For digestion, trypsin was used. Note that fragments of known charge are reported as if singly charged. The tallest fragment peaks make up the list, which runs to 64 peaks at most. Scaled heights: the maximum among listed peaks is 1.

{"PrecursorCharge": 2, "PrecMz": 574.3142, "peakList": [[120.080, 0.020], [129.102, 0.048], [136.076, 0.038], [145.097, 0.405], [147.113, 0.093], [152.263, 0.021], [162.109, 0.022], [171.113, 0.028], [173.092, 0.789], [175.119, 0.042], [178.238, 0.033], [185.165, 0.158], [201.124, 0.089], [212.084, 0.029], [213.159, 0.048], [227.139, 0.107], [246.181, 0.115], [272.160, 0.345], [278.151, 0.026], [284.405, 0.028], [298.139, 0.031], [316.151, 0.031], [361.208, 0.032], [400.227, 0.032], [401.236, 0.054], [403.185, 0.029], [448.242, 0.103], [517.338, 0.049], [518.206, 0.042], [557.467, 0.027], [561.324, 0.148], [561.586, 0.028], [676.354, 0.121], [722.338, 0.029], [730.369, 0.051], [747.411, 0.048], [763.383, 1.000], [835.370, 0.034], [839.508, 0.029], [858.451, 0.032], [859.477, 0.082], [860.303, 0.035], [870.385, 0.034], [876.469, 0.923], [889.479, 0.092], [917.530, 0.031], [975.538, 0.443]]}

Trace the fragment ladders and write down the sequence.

The neutral mass is 1146.614 Da for the 2+ precursor at m/z 574.3142.

Reading the y ions from the C-terminus, with water plus a proton (19.018) as the start:
y1 147.113: +128.095 = K
y2 246.181: +99.068 = V
y3 361.208: +115.027 = D
y4 448.242: +87.034 = S
y5 561.324: +113.082 = L/I
y6 676.354: +115.030 = D
y7 763.383: +87.029 = S
y8 876.469: +113.086 = L/I
y9 975.538: +99.069 = V
Difference between MH+ and the last y ion: 172.08 = a gap (could be A + T, in either order)

b-ion ladder, read starting at the N-terminus, from a single proton (1.007):
b2 173.092: +172.085 = a gap (could be A + T, in either order)
b3 272.160: +99.068 = V

Reading, N- to C-terminus: <gap 172.085>VLSDLSDVK (unresolved stretches are given as masses). L is written for L/I.

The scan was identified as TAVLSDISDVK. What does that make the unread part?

Gap 172.085 -> TA (172.085)
The peptide's calculated mass is 1146.613 Da.

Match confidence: high
Explained peaks:
y1: 147.113
y2: 246.181
y3: 361.208
y4: 448.242
y5: 561.324
y6: 676.354
y7: 763.383
y8: 876.469
y9: 975.538
b2: 173.092
b3: 272.160
y1-H2O: 129.102
y8-H2O: 858.451
a2: 145.097
internal-AV: 171.113
internal-VL-CO: 185.165
internal-LS: 201.124
internal-VL: 213.159
internal-LSD-H2O: 298.139
internal-LSD: 316.151
internal-SDIS: 403.185